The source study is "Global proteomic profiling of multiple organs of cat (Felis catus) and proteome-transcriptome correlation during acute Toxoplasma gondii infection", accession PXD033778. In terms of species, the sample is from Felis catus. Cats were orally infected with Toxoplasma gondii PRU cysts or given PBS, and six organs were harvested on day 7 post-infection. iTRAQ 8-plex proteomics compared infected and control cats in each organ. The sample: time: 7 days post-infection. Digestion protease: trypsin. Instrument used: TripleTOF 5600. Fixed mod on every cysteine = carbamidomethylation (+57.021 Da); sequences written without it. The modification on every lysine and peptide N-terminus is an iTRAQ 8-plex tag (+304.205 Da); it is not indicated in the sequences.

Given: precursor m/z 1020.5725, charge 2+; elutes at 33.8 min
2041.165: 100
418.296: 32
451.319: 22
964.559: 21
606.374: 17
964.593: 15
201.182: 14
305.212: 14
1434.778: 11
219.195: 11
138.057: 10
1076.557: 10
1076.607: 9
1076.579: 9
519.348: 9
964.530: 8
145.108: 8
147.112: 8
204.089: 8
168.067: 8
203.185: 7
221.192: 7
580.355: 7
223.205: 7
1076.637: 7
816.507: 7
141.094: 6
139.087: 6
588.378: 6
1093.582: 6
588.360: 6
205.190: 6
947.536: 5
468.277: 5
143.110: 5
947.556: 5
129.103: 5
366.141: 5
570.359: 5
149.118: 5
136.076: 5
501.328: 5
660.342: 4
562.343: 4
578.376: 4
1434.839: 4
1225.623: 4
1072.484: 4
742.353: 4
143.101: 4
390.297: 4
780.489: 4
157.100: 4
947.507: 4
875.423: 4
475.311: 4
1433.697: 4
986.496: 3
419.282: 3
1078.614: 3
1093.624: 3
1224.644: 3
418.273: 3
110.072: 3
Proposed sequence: ITSPLMEPSSIEK (firm, 99%)
Matched intensity: 36%; Protein match: Proteasome subunit alpha type (PSMA5, A0ABI7ZSV0); Neutral mass: 2039.130 Da
Matched peaks: y1 at 451.319; y2 at 580.355; y4 at 780.489; y6 at 964.559; y7 at 1093.624; y8 at 1224.644; y10 at 1434.778; b1 at 418.296; b2 at 519.348; b3 at 606.374; b5 at 816.507; b6 at 947.556; b7 at 1076.607; y2-H2O at 562.343; y6-NH3 at 947.536; y7-NH3 at 1076.579; b2-H2O at 501.328; b3-H2O at 588.360; a1 at 390.297; a3 at 578.376; whole tag at 305.212